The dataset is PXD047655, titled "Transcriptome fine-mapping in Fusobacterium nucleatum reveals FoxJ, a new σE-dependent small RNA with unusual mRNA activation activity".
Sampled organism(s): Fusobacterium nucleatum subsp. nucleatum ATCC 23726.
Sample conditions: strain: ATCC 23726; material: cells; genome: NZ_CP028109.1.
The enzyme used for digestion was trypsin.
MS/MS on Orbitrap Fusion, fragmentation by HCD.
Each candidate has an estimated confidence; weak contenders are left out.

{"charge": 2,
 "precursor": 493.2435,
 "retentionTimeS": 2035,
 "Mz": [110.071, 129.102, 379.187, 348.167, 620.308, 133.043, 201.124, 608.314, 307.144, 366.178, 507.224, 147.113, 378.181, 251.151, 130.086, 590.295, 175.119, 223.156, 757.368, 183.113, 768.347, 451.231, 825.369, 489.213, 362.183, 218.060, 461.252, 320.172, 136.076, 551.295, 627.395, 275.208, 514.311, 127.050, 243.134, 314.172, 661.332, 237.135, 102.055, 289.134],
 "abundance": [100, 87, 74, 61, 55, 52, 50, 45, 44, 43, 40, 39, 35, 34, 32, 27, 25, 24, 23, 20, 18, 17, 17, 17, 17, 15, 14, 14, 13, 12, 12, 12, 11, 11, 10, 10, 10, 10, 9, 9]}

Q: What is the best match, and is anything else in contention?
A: EVHLEAC[+57.0215]K
Posterior probability: 0.99

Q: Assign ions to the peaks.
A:
a1: 102.055
immonium H: 110.071
y1-H2O: 129.102
y1-NH3: 130.086
immonium C(cam): 133.043
y1: 147.113
a2: 201.124
internal HL-CO: 223.156
internal VH: 237.135
internal LE: 243.134
internal HL: 251.151
y2-H2O: 289.134
y2: 307.144
internal LEA: 314.172
b3-H2O: 348.167
b3: 366.178
y3: 378.181
y6++: 379.187
internal HLEA: 451.231
b4-H2O: 461.252
y4-H2O: 489.213
y4: 507.224
b5-H2O: 590.295
y5: 620.308
b6-H2O: 661.332
y6: 757.368
Likely interfering peptide: C[+57.0215]GC[+57.0215]GGTFAR, 2+, precursor 493.20. Ions: y1 175.119, b2 218.060, y5 551.295, y6 608.314, y7 768.347, y8 825.369